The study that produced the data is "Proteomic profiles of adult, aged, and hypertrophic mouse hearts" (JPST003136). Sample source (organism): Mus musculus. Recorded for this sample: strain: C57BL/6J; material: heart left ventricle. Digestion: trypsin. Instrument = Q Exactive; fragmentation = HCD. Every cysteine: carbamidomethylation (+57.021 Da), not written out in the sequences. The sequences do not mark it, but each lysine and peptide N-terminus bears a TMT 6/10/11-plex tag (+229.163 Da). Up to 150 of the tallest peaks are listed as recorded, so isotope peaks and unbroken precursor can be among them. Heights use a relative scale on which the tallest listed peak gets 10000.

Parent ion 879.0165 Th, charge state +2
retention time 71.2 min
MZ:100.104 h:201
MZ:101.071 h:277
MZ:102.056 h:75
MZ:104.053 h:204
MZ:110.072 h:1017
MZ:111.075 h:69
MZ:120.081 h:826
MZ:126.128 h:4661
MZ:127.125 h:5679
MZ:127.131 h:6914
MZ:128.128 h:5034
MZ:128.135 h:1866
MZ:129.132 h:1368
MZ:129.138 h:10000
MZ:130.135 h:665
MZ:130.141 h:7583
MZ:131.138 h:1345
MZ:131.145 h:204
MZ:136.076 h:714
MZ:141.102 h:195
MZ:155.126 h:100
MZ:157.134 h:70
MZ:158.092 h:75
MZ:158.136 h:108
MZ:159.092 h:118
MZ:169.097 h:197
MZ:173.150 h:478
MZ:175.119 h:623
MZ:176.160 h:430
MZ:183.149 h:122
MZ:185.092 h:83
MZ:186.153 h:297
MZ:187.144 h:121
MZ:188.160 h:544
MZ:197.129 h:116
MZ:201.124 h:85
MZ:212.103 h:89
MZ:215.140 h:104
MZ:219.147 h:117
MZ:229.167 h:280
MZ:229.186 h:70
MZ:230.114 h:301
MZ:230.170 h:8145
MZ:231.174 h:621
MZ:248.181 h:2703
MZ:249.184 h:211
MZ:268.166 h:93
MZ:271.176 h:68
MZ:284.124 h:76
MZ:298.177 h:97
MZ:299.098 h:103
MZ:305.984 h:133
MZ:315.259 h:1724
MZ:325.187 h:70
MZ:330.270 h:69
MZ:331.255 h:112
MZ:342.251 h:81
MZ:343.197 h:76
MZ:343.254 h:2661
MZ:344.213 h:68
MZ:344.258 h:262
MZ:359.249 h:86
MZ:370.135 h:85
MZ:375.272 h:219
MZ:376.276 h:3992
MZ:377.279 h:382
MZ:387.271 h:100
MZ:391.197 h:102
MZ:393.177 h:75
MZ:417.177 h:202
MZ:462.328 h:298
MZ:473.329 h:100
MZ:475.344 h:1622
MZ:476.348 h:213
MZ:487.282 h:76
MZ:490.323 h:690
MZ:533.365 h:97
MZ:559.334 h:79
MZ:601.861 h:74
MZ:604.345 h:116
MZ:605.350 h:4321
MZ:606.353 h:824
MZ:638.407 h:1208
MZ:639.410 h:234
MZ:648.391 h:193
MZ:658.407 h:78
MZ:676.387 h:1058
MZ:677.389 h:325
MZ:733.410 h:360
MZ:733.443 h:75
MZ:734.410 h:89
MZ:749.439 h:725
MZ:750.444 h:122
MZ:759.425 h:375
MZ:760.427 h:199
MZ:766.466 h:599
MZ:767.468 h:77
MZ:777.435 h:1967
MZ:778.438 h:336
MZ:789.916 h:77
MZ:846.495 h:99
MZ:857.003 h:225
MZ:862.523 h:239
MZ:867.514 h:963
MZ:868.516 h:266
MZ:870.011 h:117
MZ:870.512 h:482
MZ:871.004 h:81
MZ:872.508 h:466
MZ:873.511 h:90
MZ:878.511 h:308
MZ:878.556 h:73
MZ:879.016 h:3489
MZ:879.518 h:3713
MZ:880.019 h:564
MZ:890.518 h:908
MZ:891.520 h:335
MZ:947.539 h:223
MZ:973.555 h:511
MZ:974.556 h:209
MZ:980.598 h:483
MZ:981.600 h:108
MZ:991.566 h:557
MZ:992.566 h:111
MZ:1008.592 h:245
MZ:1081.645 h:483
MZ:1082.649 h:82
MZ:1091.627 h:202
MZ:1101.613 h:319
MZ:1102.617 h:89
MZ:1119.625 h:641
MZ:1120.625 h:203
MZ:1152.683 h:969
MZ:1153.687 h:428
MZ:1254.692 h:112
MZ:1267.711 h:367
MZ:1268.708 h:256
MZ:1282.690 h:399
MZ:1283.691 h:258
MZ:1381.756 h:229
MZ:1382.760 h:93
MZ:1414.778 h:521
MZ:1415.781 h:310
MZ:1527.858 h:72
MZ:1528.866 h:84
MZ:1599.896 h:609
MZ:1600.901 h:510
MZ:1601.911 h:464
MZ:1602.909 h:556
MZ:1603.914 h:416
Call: LFDATLTQYVK
Probability correct: 99%
Other candidates: nothing close
Modified residues: only the fixed ones
Molecular formula: C77[13C]8H135N15[15N]2O22
Calculated monoisotopic mass: 1756.0177 Da
Intensity explained: 87%
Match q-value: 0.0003
Species: Mus musculus
Measured neutral mass: 1756.018 Da
Order not fixed by the main ion series: none
Fragment assignments: 101.071 Q immonium | 120.081 F immonium | 126.128 tag reporter | 127.125 tag reporter | 127.131 tag reporter | 128.128 tag reporter | 128.135 tag reporter | 129.132 tag reporter | 129.138 tag reporter | 130.135 tag reporter | 130.141 tag reporter | 131.138 tag reporter | 131.145 tag reporter | 136.076 Y immonium | 187.144 internal TL-CO | 197.129 internal TL-H2O | 212.103 internal TQ-H2O | 215.140 internal TL | 230.114 internal TQ | 230.170 cleaved tag | 231.174 cleaved tag+i | 315.259 a1 | 325.187 internal LTQ-H2O | 343.197 internal LTQ | 343.254 b1 | 344.258 b1+i | 359.249 y1-NH3 | 376.276 y1 | 377.279 y1+i | 391.197 internal QYV | 393.177 internal TQY | 462.328 a2 | 475.344 y2 | 476.348 y2+i | 490.323 b2 | 605.350 b3 | 606.353 b3+i | 638.407 y3 | 639.410 y3+i | 648.391 a4 | 676.387 b4 | 677.389 b4+i | 749.439 y4-NH3 | 750.444 y4-NH3+i | 759.425 b5-H2O | 760.427 b5-H2O+i | 766.466 y4 | 767.468 y4+i | 777.435 b5 | 778.438 b5+i | 862.523 a6 | 867.514 y5 | 868.516 y5+i | 870.011 prec-H2O^2 | 872.508 b6-H2O | 873.511 b6-H2O+i | 879.016 prec^2 | 879.518 prec^2+i | 880.019 prec^2+2i | 890.518 b6 | 891.520 b6+i | 973.555 b7-H2O | 974.556 b7-H2O+i | 980.598 y6 | 981.600 y6+i | 991.566 b7 | 992.566 b7+i | 1081.645 y7 | 1082.649 y7+i | 1091.627 a8 | 1101.613 b8-H2O | 1102.617 b8-H2O+i | 1119.625 b8 | 1120.625 b8+i | 1152.683 y8 | 1153.687 y8+i | 1254.692 a9 | 1267.711 y9 | 1268.708 y9+i | 1282.690 b9 | 1283.691 b9+i | 1381.756 b10 | 1382.760 b10+i | 1414.778 y10 | 1415.781 y10+i